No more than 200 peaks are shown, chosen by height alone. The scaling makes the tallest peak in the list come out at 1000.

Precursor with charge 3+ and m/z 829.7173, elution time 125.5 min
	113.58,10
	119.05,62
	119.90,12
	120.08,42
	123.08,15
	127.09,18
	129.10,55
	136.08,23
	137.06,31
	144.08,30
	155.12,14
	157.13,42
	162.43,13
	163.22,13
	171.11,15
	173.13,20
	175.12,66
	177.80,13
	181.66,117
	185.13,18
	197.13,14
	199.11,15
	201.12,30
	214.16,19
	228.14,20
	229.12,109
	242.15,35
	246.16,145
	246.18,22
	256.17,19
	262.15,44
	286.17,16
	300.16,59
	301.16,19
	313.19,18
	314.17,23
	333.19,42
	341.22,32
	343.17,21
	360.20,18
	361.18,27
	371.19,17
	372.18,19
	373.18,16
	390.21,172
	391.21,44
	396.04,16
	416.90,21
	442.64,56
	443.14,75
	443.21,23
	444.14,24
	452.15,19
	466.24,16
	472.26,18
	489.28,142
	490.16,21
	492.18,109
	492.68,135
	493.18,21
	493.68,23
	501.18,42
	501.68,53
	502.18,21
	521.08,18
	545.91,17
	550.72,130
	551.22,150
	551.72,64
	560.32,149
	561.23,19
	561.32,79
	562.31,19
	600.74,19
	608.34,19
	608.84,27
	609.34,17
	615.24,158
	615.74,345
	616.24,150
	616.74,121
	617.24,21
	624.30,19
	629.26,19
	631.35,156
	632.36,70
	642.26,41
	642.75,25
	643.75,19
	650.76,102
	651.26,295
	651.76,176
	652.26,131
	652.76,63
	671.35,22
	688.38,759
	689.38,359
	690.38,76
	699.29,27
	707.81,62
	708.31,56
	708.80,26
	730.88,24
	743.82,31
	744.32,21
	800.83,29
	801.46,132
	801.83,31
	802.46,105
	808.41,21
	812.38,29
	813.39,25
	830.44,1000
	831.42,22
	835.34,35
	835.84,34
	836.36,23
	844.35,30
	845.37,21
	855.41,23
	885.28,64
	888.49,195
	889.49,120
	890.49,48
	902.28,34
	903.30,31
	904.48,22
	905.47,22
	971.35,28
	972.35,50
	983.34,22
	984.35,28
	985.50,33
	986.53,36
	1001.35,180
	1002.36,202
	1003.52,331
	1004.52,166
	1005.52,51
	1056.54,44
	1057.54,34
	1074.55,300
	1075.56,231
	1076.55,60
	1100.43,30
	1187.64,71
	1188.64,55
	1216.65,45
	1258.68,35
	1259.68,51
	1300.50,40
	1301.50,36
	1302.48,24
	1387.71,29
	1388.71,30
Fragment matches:
175.12 → y1 +R
262.15 → y2 +S
333.19 → y3 +A
390.21 → y4 +G
489.28 → y5 +V
560.32 → y6 +A
631.35 → y7 +A
688.38 → y8 +G
801.46 → y9 +L
888.49 → y10 +S
1003.52 → y11 +D
1074.55 → y12 +A
1187.64 → y13 +L
1258.68 → y14 +A
1387.71 → y15 +E
1001.35 → b10
1100.43 → b11 +V
1300.50 → b13 +EA
671.35 → y8-NH3
985.50 → y11-H2O
1056.54 → y12-H2O
983.34 → b10-H2O
129.10 → a2
157.13 → internal AL-CO
171.11 → internal LG
173.13 → internal SL-CO
185.13 → internal AL
201.12 → internal SL
228.14 → internal AVG
229.12 → internal VE
242.15 → internal LGA
256.17 → internal ALA
300.16 → internal VEA
313.19 → internal LGAA
314.17 → internal EAL
371.19 → internal ALAD
120.08 → imm(F)
301.16 → internal VEA iso1
391.21 → y4 iso1
561.32 → y6 iso1
632.36 → y7 iso1
689.38 → y8 iso1
690.38 → y8 iso2
802.46 → y9 iso1
889.49 → y10 iso1
890.49 → y10 iso2
1002.36 → b10 iso1
1004.52 → y11 iso1
1005.52 → y11 iso2
1057.54 → y12-H2O iso1
1075.56 → y12 iso1
1076.55 → y12 iso2
1188.64 → y13 iso1
1259.68 → y14 iso1
1301.50 → b13 iso1
1388.71 → y15 iso1
Interpretation: GVGSAENFSVVEALADSLGAAVGASR plus an iron(III) ion in place of three protons (+52.911 Da), site not determined 90%
Protein match: Electron transfer flavoprotein subunit alpha (etfA, P9WNG9)
Residues: 207-232
Measured neutral mass: 2486.130 Da

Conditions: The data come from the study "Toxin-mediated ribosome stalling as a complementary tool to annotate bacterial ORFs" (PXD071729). organism=Mycobacterium tuberculosis H37Rv. Proteolytic enzyme: trypsin. The spectra were recorded on Orbitrap Eclipse.